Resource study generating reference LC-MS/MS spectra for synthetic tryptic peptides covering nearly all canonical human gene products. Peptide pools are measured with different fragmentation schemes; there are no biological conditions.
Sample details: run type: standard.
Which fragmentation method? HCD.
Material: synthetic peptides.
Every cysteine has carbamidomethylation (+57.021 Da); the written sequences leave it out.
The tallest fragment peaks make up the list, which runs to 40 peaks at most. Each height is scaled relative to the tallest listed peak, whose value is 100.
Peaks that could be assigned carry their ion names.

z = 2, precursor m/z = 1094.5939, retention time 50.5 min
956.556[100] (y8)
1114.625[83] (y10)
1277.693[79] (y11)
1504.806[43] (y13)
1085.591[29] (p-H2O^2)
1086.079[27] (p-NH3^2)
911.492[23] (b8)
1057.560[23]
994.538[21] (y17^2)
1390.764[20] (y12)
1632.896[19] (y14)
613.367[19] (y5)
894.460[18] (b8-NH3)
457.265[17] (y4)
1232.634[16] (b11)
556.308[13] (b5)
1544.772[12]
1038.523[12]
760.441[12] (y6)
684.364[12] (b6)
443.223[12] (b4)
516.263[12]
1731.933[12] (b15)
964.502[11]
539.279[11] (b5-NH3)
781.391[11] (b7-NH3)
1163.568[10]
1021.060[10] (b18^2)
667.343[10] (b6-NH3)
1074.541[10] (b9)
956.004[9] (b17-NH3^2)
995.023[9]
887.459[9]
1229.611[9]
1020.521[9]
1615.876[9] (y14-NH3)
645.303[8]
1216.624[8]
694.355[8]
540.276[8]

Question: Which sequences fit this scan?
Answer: LSQNLQNLYGTPVFRPVLE, 99%

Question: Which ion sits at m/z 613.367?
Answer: That peak, m/z 613.367, is y5: the last 5 residues (RPVLE), charge 1+.

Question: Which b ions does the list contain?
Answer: b4, b5, b6, b8, b9, b11, b15 and b18.

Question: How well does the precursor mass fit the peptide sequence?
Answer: The m/z calculates to 1094.5917, so the error is +2.0 ppm.